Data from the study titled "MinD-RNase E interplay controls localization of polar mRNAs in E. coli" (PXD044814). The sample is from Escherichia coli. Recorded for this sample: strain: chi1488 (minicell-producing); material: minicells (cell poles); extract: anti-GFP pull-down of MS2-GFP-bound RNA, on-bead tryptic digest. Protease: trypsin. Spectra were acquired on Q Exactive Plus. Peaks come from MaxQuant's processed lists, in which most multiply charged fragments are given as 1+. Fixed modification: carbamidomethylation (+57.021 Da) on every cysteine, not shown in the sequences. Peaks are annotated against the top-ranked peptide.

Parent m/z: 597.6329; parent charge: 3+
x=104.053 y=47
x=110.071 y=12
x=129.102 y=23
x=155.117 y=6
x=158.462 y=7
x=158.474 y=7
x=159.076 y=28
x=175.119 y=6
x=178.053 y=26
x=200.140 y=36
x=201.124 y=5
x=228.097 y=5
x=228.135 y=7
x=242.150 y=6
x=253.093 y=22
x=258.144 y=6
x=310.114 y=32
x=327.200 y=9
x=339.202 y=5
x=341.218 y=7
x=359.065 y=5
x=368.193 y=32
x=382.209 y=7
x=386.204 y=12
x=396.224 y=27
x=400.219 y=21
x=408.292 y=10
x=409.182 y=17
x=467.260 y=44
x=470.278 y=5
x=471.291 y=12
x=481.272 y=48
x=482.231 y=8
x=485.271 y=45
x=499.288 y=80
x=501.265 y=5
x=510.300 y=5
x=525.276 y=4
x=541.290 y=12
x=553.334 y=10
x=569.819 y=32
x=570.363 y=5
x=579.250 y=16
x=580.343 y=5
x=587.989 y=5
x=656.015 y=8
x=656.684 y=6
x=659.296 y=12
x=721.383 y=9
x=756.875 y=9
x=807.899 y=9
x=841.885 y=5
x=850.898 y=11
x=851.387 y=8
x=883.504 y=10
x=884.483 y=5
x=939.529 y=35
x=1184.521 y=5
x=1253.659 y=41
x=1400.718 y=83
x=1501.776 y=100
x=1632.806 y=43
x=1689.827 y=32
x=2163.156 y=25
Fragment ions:
- y(5), 501.265
- y(9), 939.529
- y(9)²⁺, 470.278
- y(11)²⁺ +AQ, 569.819
- y(12) +D, 1253.659
- y(13) +F, 1400.718
- y(14) +T, 1501.776
- y(15) +M, 1632.806
- y(16) +G, 1689.827
- b(2) +TG, 159.076
- y(4)-H2O, 386.204
- y(15)-H2O²⁺, 807.899
- int(GIS), 258.144
- imm M, 104.053
Top candidate: TGMTFDAQPGRKPGISQ
Probability: 0.99
Calculated monoisotopic mass: 1789.8781 Da
Precursor mass error: -0.7 ppm
Explained intensity: 39%
Bond coverage: 8 of 16
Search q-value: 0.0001
Species: Escherichia coli
Observed mass: 1789.877 Da